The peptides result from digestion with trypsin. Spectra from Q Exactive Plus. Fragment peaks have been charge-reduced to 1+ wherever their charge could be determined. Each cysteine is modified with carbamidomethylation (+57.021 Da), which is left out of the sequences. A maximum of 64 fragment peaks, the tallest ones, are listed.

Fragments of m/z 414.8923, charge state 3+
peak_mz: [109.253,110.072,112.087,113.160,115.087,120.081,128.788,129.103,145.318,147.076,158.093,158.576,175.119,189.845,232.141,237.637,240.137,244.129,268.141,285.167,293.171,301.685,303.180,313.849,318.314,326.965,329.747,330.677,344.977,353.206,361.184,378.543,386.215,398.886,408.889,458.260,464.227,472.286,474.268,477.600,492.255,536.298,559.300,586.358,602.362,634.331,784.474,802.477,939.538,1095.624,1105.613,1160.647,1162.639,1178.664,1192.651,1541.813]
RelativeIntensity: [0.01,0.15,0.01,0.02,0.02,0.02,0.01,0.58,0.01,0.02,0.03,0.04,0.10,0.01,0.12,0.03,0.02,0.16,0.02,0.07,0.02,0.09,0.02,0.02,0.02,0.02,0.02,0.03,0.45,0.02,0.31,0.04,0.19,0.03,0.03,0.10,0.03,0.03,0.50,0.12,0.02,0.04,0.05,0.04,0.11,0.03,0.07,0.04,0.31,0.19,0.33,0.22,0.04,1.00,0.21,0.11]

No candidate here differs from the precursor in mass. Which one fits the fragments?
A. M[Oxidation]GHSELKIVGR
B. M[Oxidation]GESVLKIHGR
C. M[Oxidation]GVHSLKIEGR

C
Matches (b and y ions) = 3 for A, 3 for B and 10 for C.

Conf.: secure, 99%
Peak labels: imm(H) 110.072; imm(R-NH3) 112.087; y1-NH3 158.093; y1 175.119; y2 232.141; y4++ 237.637; y5-NH3++ 293.171; y5++ 301.685; y8+++ 313.849; y3 361.184; precursor-H2O+++ 408.889; b5-CH4SO 464.227; y4 474.268; y5 602.362; y7-H2O 784.474; y7 802.477; y8 939.538; y10 1095.624